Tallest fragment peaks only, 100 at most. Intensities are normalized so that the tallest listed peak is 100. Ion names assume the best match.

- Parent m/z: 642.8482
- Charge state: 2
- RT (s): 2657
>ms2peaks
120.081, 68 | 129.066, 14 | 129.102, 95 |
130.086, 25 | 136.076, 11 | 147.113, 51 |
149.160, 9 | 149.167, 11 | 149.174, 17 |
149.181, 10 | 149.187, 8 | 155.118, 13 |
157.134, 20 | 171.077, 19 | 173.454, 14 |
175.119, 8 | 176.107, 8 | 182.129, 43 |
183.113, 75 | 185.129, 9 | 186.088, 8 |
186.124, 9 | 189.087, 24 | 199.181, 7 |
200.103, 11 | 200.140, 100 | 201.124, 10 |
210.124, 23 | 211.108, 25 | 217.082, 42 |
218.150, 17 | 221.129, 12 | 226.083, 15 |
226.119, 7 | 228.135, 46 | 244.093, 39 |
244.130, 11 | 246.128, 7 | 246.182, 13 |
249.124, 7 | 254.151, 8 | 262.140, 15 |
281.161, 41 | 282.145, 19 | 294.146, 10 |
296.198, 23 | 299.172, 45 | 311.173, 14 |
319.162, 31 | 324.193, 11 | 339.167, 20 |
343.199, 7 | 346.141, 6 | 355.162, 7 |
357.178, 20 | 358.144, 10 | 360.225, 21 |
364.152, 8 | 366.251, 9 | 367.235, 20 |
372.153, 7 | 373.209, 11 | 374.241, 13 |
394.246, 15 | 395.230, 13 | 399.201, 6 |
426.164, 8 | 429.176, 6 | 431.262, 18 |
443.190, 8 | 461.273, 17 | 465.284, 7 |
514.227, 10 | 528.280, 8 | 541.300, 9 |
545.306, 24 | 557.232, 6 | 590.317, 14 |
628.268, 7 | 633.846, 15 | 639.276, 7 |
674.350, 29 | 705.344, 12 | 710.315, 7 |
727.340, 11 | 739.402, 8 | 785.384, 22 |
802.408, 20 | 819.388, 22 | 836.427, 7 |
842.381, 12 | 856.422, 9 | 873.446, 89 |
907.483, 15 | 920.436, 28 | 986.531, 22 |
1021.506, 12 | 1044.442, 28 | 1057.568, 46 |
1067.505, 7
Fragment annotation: 129.10 = y_1-H2O, 130.09 = y_1-NH3, 147.11 = y_1, 200.14 = a_2, 210.12 = b_2-H2O, 211.11 = b_2-NH3, 228.14 = b_2, 246.18 = y_2, 281.16 = b_3-H2O, 282.15 = b_3-NH3, 299.17 = b_3, 343.20 = y_3-NH3, 360.23 = y_3, 372.15 = int QEN, 394.25 = b_4-H2O, 395.23 = b_4-NH3, 399.20 = int NANV, 429.18 = int ENAN, 431.26 = y_4, 443.19 = int AQEN, 465.28 = b_5-H2O, 528.28 = y_5-NH3, 545.31 = y_5, 633.85 = precursor-H2O²⁺, 674.35 = y_6, 785.38 = y_7-NH3, 802.41 = y_7, 836.43 = b_8-H2O, 856.42 = y_8-NH3, 873.45 = y_8, 986.53 = y_9, 1021.51 = b_10-H2O, 1057.57 = y_10
Suggested sequence: QVAIAQENANVK [confident]
Mods: none
Precursor mass error: -1.2 ppm
Intensity explained: 46%
Bonds covered: 10 of 11
Observed mass: 1283.682 Da
Order not fixed by the main ion series: Q1-V2
Apparently also in the isolation window: TDFTNDESGVAK, charge 2, m/z 642.29; its peaks: 217.08 = b_2, 218.15 = y_2, 364.15 = b_3, 374.24 = y_4, 461.27 = y_5, 590.32 = y_6, 705.34 = y_7, 819.39 = y_8, 920.44 = y_9, 1067.51 = y_10

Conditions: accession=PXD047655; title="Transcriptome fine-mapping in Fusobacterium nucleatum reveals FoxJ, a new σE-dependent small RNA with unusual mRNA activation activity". Taxon: Fusobacterium nucleatum subsp. nucleatum ATCC 23726. The proteins had been digested by trypsin. Acquired on Orbitrap Fusion with HCD.